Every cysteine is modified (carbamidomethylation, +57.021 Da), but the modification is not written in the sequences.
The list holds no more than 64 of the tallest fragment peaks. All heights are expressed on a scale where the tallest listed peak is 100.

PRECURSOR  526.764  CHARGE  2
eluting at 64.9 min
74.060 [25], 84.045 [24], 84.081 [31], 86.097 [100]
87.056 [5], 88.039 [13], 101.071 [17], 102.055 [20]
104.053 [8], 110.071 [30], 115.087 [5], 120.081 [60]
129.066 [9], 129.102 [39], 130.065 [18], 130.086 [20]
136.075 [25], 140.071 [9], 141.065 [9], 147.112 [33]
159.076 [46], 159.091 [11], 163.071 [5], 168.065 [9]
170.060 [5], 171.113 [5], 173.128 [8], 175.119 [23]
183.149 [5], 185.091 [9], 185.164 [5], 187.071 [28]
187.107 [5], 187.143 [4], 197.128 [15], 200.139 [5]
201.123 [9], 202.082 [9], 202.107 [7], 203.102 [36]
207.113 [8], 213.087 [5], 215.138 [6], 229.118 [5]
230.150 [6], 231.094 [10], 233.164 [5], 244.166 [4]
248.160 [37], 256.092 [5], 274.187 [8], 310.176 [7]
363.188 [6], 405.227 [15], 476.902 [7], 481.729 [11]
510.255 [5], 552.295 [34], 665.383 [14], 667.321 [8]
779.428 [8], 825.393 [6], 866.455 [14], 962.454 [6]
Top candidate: DASNLFMVR [99%]
PTMs: none | Formula: C45H73N13O14S | Cleavages seen: 7 of 8 | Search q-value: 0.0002 | Stretches of unproven order: D1-A2
Fragment matches:
* 175.119 = y_1
* 274.187 = y_2
* 405.227 = y_3
* 552.295 = y_4
* 665.383 = y_5
* 779.428 = y_6
* 866.455 = y_7
* 187.071 = b_2
* 256.092 = b_3-H2O
* 88.039 = a_1
* 159.076 = a_2
* 86.097 = imm L/I
* 87.056 = imm N
* 104.053 = imm M
* 120.081 = imm F

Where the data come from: Digestion of the proteins employed trypsin. MS/MS on Q Exactive HF-X, fragmentation by HCD.